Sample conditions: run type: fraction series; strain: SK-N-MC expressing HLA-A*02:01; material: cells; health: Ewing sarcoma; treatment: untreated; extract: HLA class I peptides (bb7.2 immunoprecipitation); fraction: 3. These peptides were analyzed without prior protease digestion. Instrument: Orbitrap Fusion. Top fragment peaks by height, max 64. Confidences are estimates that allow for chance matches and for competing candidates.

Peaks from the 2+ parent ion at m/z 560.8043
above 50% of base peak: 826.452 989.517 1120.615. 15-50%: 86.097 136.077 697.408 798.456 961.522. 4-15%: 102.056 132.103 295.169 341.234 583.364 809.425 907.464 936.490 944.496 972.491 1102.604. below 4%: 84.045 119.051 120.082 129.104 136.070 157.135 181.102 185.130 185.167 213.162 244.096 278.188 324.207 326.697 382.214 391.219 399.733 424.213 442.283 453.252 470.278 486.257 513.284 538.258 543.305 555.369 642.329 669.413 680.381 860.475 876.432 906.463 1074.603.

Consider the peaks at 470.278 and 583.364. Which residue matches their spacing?
Observed difference: 113.086. Matching residue: leucine or isoleucine (L/I). Residue mass: 113.084.

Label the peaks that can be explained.
Imm-E-H2O = 84.045, Imm-L/I = 86.097, Imm-E = 102.056, y1+ = 132.103, Imm-Y = 136.077, a2+ = 157.135, b2+ = 185.130, int(NE) = 244.096, y2+ = 295.169, b3-NH3+ = 324.207, b3+ = 341.234, y3+ = 424.213, a4+ = 442.283, b4-NH3+ = 453.252, b4+ = 470.278, b8-H2O++ = 486.257, int(RELN) = 513.284, y4+ = 538.258, a5+ = 555.369, b5+ = 583.364, a6+ = 669.413, b6-NH3+ = 680.381, b6+ = 697.408, a7+ = 798.456, b7-NH3+ = 809.425, b7+ = 826.452, y7+ = 936.490, a8+ = 961.522, b8-NH3+ = 972.491, b8+ = 989.517, p+ = 1120.615

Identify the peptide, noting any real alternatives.
AIRELNEYL
Estimated probability: 99%

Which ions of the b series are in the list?
b2, b3, b4, b5, b6, b7 and b8.

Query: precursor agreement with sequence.
The mass error is +1.4 ppm, as the calculated m/z is 560.8035.